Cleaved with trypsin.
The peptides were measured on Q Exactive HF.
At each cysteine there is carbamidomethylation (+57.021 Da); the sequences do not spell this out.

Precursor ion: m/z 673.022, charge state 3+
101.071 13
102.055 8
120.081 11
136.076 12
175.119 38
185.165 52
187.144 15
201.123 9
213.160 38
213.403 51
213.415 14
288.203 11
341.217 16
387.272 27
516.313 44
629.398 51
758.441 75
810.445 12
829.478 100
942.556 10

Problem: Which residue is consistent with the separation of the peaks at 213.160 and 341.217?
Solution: The separation is 128.057, consistent with glutamine (Q) at residue mass 128.059.

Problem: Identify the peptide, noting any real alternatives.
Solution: VIQAEGSDSSTLAEIEVLR (confidence 0.99)

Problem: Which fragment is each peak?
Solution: 101.071 immonium Q; 102.055 immonium E; 175.119 y1; 185.165 a2; 213.160 b2; 288.203 y2; 341.217 b3; 387.272 y3; 516.313 y4; 629.398 y5; 758.441 y6; 829.478 y7; 942.556 y8